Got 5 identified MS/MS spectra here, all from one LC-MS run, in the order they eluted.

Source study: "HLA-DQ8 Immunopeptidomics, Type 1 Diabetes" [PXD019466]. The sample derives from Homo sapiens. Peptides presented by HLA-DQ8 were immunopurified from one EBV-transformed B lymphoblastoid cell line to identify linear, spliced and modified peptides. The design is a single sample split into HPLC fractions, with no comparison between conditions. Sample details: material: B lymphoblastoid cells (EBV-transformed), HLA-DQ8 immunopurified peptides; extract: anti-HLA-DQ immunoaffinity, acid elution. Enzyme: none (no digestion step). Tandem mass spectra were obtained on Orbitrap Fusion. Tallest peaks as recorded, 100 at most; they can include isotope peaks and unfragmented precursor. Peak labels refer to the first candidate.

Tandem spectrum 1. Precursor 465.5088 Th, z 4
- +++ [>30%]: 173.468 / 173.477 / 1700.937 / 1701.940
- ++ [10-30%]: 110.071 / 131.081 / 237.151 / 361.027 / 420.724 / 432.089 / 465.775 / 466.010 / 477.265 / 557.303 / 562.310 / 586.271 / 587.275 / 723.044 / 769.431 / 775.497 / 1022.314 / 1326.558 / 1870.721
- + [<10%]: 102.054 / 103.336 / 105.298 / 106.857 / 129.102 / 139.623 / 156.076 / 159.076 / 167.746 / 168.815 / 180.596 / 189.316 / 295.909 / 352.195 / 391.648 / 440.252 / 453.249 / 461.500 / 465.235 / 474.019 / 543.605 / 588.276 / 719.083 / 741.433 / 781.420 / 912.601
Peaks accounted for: {"102.054": "E immonium", "110.071": "H immonium", "131.081": "a2", "159.076": "b2", "237.151": "y4^2", "352.195": "y6^2", "420.724": "y7^2", "477.265": "y8^2", "562.310": "b16^3", "741.433": "a8", "769.431": "b8", "1700.937": "y15", "1701.940": "y15 13C"}
Ranked matches:
1. SAGQRLGVHLHTEARAR, probable
Modified residues: none; Calculated mass: 1858.0034 Da; Mass error: +1.4 ppm; Source protein: Tumor necrosis factor ligand superfamily member 9 (TNFSF9, P41273); Protein positions: 207-223

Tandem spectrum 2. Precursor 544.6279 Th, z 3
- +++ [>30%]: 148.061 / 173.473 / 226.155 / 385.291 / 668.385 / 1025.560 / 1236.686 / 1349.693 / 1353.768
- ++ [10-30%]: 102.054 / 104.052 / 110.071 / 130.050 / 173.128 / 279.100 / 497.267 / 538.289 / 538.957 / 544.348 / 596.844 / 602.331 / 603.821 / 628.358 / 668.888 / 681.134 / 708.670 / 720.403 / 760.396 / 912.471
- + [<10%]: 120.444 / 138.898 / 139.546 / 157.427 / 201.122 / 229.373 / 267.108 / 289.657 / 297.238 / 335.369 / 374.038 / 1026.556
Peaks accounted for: {"102.054": "E immonium", "104.052": "M immonium", "130.050": "y1-H2O", "148.061": "y1", "173.128": "internal TV-CO", "201.122": "internal TV", "226.155": "b2", "279.100": "y2", "538.957": "precursor-NH3^3", "668.385": "b12-H2O^2", "668.888": "b12-H2O^2 13C", "720.403": "y6", "912.471": "b8", "1025.560": "b9", "1026.556": "b9 13C", "1236.686": "b11-H2O", "1353.768": "b12"}
Ranked matches:
1. KPKATEEQLKTVME, probable
Modified residues: none; Calculated mass: 1630.8600 Da; Mass error: +1.1 ppm; Source protein: Albumin (ALB, P02769); Protein positions: 559-572

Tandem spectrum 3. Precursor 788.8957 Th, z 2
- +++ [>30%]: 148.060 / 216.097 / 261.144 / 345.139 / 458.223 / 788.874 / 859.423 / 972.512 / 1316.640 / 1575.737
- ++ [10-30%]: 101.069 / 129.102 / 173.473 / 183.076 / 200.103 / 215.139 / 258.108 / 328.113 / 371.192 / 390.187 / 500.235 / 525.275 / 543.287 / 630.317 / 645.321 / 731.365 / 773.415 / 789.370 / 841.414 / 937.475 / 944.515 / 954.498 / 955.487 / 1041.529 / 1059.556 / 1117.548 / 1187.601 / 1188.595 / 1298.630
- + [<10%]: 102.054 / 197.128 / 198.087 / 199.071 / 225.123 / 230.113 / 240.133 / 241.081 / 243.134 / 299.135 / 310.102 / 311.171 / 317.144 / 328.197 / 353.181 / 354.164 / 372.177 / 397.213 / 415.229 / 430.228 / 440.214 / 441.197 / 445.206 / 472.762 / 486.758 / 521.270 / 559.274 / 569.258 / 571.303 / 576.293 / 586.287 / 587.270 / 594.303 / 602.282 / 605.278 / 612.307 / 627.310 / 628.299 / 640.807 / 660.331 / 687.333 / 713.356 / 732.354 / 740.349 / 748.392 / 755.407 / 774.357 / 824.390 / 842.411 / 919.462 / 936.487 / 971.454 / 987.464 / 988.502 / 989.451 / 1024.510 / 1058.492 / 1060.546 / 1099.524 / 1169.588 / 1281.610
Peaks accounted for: {"102.054": "E immonium", "148.060": "y1", "183.076": "b2-NH3", "198.087": "internal SQ-H2O", "200.103": "b2", "216.097": "internal SQ", "230.113": "internal TQ", "243.134": "y2-H2O", "258.108": "internal QE", "261.144": "y2", "299.135": "internal QST-H2O", "311.171": "b3-NH3", "317.144": "internal QST", "328.197": "b3", "345.139": "internal SQE", "353.181": "internal QEL-H2O", "371.192": "internal QEL", "372.177": "y3-H2O", "390.187": "y3", "415.229": "b4", "430.228": "internal STQI", "445.206": "internal QSTQ", "458.223": "internal ISQE", "486.758": "b9^2", "500.235": "y4-H2O", "521.270": "b10-H2O^2", "525.275": "b5-H2O", "543.287": "b5", "587.270": "y5-H2O", "594.303": "b11^2", "605.278": "y5", "612.307": "b6-H2O", "630.317": "b6", "713.356": "b7-H2O", "731.365": "b7", "841.414": "b8-H2O", "842.411": "b8-H2O 13C", "859.423": "b8", "944.515": "a9", "954.498": "b9-H2O", "955.487": "b9-NH3", "972.512": "b9", "1041.529": "b10-H2O", "1169.588": "b11-H2O", "1187.601": "b11", "1188.595": "b11 13C", "1298.630": "b12-H2O", "1316.640": "b12"}
Ranked matches:
1. AQKSQSTQISQELE, secure
Modified residues: none; Calculated mass: 1575.7740 Da; Mass error: +1.8 ppm; Source protein: Low affinity immunoglobulin epsilon Fc receptor (FCER2, P06734); Protein positions: 80-93

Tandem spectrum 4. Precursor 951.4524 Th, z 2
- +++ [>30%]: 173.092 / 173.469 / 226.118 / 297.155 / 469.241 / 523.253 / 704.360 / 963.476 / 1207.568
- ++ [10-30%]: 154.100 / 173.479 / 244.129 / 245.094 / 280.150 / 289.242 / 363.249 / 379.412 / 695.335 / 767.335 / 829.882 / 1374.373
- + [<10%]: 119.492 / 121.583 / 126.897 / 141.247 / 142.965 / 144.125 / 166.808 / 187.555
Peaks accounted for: {"173.092": "y2", "226.118": "y3-H2O", "244.129": "y3", "245.094": "internal PM[+15.9949]", "297.155": "internal PQA", "469.241": "y5", "523.253": "internal PEPQA", "695.335": "y7", "704.360": "b6", "829.882": "b15^2", "963.476": "b9", "1207.568": "b11"}
Ranked matches:
1. SPEKYVTSAPM[+15.9949]PEPQAPG, probable
Modified residues: oxidation on M11; Calculated mass: 1900.8877 Da; Mass error: +1.3 ppm

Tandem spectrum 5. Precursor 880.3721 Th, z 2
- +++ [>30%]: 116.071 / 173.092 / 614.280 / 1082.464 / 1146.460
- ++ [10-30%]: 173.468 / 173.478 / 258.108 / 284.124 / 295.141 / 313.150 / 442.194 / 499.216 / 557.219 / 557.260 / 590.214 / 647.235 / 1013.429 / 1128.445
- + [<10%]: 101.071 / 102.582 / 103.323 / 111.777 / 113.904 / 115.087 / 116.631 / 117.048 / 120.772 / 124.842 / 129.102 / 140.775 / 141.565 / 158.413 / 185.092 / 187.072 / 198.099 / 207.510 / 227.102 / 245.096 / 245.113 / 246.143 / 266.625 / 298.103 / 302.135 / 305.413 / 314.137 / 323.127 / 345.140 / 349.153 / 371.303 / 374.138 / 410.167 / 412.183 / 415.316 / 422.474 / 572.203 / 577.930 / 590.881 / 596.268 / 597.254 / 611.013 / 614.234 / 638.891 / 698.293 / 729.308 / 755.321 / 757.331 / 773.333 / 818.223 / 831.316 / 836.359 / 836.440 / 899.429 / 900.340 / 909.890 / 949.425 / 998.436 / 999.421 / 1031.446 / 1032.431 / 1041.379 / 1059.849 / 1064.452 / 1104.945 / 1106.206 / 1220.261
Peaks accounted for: {"101.071": "Q immonium", "116.071": "y1", "173.092": "y2", "185.092": "internal PS", "187.072": "internal EG", "227.102": "internal PE", "245.096": "b2", "258.108": "internal QE", "284.124": "y3-H2O", "295.141": "internal PSQ-H2O", "302.135": "y3", "313.150": "internal PSQ", "314.137": "internal PES", "345.140": "internal SQE", "374.138": "b3", "412.183": "y4-H2O", "442.194": "internal PSQE", "499.216": "y5-H2O", "572.203": "b5-H2O", "590.214": "b5", "596.268": "y6-H2O", "597.254": "y6-NH3", "614.280": "y6", "647.235": "b6", "729.308": "y7", "831.316": "b8", "900.340": "b9-H2O", "998.436": "y10-H2O", "999.421": "y10-NH3", "1013.429": "b10-H2O", "1082.464": "b11-CH4SO", "1128.445": "b11-H2O", "1146.460": "b11"}
Ranked matches:
1. M[+15.9949]PESEGPSSLDPSQEGP, secure
Modified residues: oxidation on M1; Calculated mass: 1758.7254 Da; Mass error: +2.4 ppm; Source protein: Sequestosome-1 (SQSTM1, Q13501); Protein positions: 358-374